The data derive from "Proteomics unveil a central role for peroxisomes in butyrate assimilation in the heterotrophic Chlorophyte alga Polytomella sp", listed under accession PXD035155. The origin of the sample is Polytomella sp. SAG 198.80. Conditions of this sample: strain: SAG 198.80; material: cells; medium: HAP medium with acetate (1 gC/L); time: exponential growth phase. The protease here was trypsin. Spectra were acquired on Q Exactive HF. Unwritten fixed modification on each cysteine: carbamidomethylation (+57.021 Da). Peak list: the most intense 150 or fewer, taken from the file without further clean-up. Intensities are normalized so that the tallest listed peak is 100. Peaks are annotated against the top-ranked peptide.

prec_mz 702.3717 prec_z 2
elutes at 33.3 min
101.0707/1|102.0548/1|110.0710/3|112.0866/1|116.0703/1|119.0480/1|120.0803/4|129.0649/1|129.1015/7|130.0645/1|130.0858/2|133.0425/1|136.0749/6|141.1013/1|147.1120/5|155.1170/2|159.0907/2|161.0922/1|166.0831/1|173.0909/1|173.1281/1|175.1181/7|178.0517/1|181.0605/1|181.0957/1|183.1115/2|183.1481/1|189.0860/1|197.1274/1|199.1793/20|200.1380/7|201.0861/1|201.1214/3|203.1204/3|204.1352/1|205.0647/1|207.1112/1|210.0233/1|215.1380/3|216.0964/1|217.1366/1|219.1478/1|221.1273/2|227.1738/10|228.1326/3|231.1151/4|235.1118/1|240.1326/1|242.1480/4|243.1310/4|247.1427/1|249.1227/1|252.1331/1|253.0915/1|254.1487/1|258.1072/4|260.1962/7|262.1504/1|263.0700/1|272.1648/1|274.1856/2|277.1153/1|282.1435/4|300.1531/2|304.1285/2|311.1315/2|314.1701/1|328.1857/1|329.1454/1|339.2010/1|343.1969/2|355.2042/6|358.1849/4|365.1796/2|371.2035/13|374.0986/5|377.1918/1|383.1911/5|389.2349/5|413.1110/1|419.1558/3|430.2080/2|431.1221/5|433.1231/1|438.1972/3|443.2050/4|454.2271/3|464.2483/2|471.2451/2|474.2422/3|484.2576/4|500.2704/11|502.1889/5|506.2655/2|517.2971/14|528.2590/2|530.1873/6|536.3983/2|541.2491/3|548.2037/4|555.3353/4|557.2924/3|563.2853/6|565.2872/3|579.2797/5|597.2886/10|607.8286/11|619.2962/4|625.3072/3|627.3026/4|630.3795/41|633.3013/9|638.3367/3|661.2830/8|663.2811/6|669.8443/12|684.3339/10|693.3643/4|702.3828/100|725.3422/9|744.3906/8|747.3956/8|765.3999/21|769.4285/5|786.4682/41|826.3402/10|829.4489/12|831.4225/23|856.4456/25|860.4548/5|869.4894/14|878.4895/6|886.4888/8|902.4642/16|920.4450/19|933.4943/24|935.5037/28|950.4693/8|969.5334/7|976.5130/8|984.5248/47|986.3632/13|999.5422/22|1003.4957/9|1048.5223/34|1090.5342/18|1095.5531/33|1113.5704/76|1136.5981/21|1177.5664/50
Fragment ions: 147.1120 y1, 260.1962 y2, 389.2349 y3, 517.2971 y4, 630.3795 y5, 786.4682 y7, 933.4943 y8, 1048.5223 y9, 1177.5664 y10, 227.1738 b2, 471.2451 b4, 129.1015 y1-H2O, 130.0858 y1-NH3, 500.2704 y4-NH3, 769.4285 y7-NH3, 984.5248 y9-CH4SO, 1113.5704 y10-CH4SO, 199.1793 a2, 693.3643 p-H2O++, 304.1285 M[Oxidation]GV internal, 419.1558 DM[Oxidation]GV internal, 101.0707 imm(Q), 102.0548 imm(E)
Suggested sequence: ILEDM[Oxidation]GVLQELK
Confidence: confident, 99%
PTMs: oxidation on M5
Molecular formula: C61H106N14O21S
Calculated monoisotopic mass: 1402.7378 Da
Precursor neutral mass: 1402.729 Da
Stretches of unproven order: G6-V7